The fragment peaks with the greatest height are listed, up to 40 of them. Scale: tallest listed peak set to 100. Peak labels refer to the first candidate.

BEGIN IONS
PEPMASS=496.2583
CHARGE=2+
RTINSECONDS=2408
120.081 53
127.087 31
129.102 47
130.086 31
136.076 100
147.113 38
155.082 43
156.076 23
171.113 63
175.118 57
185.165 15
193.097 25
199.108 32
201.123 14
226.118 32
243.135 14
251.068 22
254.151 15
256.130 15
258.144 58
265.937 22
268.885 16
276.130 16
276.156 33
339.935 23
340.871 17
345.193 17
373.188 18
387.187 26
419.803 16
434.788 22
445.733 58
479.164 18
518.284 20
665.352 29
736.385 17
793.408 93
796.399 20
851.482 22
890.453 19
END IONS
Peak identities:
147.11,y1 +K
276.16,y2 +E
518.28,y4 +IE
665.35,y5 +F
736.39,y6 +A
793.41,y7 +G
890.45,y8 +P
445.73,y8 2+
199.11,b2 +TP
256.13,b3 +G
129.10,y1-H2O
130.09,y1-NH3
258.14,y2-H2O
387.19,y3-H2O
171.11,a2
127.09,internal PG-CO
155.08,internal PG
226.12,internal PGA
243.14,internal IE
373.19,internal PGAF
120.08,immonium F
Sequences that fit: {"TPGAFIEEK": "secure"}
Modifications: none
Molecular formula: C45H70N10O15
Precursor mass error: -0.2 ppm
Intensity explained: 62%
Backbone bonds with an ion: 7 of 8
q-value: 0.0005
Precursor neutral mass: 990.502 Da
Residues whose order the peaks leave open: I6-E7

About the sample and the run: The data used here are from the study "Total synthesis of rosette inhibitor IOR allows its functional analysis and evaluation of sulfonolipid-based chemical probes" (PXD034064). The study examines the function and protein binding partners of the bacterial sulfonolipid IOR-1A, an inhibitor of rosette formation in the choanoflagellate Salpingoeca rosetta. Synthetic photoaffinity IOR probes were applied to live cells or lysates of S. rosetta and of the bacteria Algoriphagus machipongonensis and Echinicola pacifica. After UV crosslinking, probe-bound proteins were enriched and identified by chemical proteomics. Protease for the digest: trypsin.